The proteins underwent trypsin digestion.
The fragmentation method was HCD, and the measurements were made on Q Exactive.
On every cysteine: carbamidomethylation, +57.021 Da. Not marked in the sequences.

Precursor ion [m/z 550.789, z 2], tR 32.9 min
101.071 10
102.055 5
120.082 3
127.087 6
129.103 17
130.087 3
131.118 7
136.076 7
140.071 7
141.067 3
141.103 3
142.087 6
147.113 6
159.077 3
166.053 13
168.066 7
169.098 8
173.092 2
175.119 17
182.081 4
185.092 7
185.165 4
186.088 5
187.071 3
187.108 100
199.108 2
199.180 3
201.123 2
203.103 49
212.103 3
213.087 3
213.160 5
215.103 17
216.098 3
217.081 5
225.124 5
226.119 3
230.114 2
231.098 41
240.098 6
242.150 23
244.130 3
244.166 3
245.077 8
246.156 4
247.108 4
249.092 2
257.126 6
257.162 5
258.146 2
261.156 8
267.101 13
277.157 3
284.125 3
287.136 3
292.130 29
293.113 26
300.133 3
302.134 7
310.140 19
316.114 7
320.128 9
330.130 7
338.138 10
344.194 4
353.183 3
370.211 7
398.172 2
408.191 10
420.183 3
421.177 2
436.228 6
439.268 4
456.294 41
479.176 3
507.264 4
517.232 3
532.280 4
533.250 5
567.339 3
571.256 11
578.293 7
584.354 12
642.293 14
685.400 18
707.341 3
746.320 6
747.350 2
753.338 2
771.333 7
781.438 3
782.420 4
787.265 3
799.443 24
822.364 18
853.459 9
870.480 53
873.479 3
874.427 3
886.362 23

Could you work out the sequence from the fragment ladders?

Precursor neutral mass is 1099.563 Da (m/z 550.789, charge state 2+).

y ladder (C-terminus first), start = water + proton (19.018):
y1 175.119: +156.101 = R
y2 246.156: +71.037 = A
y4 456.294: +210.138 = a gap, perhaps L/I + P
y5 584.354: +128.060 = Q
y6 685.400: +101.046 = T
y7 799.443: +114.043 = N
y8 870.480: +71.037 = A
Last y ion to whole peptide (MH+): 230.09 = a gap, perhaps E + T, or M + V

The b-ion series, read from the N-terminus, with a start of 1.007 (one proton):
b2 231.098: +230.091 = a gap, perhaps E + T, or M + V
b3 302.134: +71.036 = A

Partial sequence: <230.091>ANTQ<210.138>AR.

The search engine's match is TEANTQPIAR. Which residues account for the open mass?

Gap 230.091 -> TE (230.090)
Gap 210.138 -> PI (210.137)
Whole peptide: calculated 1099.562 Da, measured 1099.563.

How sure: firm, 99%
Peaks accounted for: 175.119 = y1; 246.156 = y2; 456.294 = y4; 584.354 = y5; 685.400 = y6; 799.443 = y7; 870.480 = y8; 231.098 = b2; 302.134 = b3; 439.268 = y4-NH3; 781.438 = y7-H2O; 782.420 = y7-NH3; 853.459 = y8-NH3; 213.087 = b2-H2O; 284.125 = b3-H2O; 203.103 = a2; 287.136 = int. ANT; 101.071 = immonium Q; 102.055 = immonium E
Apparently also in the isolation window: DVDEAYM(ox)NK, 2+, precursor 550.73. Ions: 147.113 = y1; 215.103 = b2; 261.156 = y2; 330.130 = b3; 408.191 = y3; 571.256 = y4; 642.293 = y5; 771.333 = y6; 886.362 = y7